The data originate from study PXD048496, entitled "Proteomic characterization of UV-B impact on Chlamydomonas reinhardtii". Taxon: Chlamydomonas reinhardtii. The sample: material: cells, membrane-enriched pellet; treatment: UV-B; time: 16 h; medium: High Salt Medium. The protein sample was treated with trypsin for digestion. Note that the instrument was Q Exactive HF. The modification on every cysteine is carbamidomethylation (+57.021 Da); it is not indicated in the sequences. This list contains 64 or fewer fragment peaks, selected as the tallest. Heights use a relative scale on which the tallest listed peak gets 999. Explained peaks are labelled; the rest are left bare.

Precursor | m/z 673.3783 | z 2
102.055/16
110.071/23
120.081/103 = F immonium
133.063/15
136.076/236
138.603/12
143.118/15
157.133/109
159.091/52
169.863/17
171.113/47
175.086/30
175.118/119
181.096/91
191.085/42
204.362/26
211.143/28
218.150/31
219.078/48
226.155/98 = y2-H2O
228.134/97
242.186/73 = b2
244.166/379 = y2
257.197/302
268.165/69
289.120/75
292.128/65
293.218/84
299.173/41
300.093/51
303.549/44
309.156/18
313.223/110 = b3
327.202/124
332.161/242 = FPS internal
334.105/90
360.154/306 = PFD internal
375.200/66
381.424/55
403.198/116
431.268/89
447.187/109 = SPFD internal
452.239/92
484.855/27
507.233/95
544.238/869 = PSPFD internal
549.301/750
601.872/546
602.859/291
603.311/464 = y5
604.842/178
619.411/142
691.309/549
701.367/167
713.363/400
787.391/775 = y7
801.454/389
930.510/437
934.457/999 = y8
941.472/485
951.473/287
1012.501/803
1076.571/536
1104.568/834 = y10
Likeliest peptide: LKAVFPSPFDPK [probable, 95%]
Formula: C66H100N14O16
Share of listed intensity explained: 39%
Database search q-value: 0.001